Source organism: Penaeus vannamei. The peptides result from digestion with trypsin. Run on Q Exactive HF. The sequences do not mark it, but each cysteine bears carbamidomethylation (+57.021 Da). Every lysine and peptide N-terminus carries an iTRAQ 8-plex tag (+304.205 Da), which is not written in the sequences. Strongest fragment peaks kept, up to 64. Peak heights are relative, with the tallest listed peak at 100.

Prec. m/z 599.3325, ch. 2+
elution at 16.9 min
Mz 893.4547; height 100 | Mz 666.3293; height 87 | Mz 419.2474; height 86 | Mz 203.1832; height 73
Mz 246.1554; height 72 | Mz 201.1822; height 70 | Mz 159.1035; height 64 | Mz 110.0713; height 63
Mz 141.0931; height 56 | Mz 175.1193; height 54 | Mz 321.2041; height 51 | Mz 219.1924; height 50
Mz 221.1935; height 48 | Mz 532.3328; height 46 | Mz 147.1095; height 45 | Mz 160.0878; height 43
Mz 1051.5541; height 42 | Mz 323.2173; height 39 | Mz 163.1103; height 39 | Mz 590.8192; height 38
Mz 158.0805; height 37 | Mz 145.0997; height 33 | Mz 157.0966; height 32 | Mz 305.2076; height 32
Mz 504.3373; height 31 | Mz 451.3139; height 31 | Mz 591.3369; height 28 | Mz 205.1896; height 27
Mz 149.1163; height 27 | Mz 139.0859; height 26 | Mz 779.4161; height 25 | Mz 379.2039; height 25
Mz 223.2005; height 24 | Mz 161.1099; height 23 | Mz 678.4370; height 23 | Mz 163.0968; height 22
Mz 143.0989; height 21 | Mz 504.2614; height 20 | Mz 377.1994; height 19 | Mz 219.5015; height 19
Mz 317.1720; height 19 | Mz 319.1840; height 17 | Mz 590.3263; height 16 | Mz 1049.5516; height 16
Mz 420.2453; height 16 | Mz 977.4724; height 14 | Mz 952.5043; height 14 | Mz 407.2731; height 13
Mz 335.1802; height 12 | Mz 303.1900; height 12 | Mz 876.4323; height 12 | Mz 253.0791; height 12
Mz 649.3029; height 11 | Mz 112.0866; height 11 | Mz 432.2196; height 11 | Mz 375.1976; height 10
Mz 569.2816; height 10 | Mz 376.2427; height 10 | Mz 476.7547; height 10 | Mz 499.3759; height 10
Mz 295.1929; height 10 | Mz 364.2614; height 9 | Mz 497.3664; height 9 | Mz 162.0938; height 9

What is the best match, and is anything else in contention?
1) NLPHGEAR, probability 99%

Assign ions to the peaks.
{"immonium H": 110.0713, "immonium R-NH3": 112.0866, "y1+": 175.1193, "y2+": 246.1554, "y3+": 375.1976, "b1+": 419.2474, "y4+": 432.2196, "b6++": 476.7547, "a2+": 504.3373, "b2+": 532.3328, "y5+": 569.2816, "prec-H2O++": 590.3263, "prec-NH3++": 590.8192, "y6-NH3+": 649.3029, "y6+": 666.3293, "y7+": 779.4161, "b6+": 952.5043}

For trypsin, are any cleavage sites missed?
None were missed.

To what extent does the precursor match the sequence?
A theoretical m/z of 599.3357 puts the error at -5.4 ppm.

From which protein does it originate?
C-type lectin (C7M84_007127, A0A3R7M7S8), residues 71 to 78 (not unique: other genes encoding it, 1).

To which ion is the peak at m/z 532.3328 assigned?
m/z 532.3328, ion b2+, the first 2 residues (NL), charge 1+.